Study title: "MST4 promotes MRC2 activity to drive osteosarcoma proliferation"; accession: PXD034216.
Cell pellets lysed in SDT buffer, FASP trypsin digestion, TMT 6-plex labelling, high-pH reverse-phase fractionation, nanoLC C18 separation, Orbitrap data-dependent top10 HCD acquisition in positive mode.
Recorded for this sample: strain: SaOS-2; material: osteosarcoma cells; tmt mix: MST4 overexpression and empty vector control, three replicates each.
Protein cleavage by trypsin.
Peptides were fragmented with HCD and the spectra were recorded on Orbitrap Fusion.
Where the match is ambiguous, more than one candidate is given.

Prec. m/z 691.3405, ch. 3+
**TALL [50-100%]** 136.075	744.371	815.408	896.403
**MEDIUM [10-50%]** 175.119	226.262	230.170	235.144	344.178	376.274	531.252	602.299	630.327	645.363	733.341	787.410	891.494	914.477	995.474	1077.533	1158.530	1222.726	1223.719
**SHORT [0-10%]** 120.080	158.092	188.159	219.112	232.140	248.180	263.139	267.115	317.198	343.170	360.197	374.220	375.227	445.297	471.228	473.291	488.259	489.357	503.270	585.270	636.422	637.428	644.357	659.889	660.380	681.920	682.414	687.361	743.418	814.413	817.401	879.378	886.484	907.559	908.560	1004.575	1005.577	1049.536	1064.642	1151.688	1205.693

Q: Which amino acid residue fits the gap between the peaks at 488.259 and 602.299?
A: The distance between the peaks is 114.040, which fits the residue mass of asparagine (N), 114.043.

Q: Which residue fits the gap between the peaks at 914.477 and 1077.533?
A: They sit 163.056 apart, and that matches tyrosine (Y) (residue mass 163.063).

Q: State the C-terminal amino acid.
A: Arginine [R].

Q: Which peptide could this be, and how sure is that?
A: [+229.1629]-DGEVGGAVYVYMNQQGR
Est. probability: 0.99

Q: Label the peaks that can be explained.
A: 175.119: y1, 232.140: y2, 360.197: y3, 488.259: y4, 602.299: y5, 733.341: y6, 896.403: y7, 995.474: y8, 1158.530: y9, 630.327: b4, 744.371: b6, 815.408: b7, 914.477: b8, 1077.533: b9, 158.092: y1-NH3, 343.170: y3-NH3, 471.228: y4-NH3, 585.270: y5-NH3, 879.378: y7-NH3, 317.198: a1, 374.220: a2, 503.270: a3, 787.410: a7, 886.484: a8, 235.144: internal VY-CO, 263.139: internal VY, 136.075: imm(Y), 230.170: tag ion

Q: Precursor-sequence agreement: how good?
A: The calculated m/z is 691.3405, so the error is 0.0 ppm.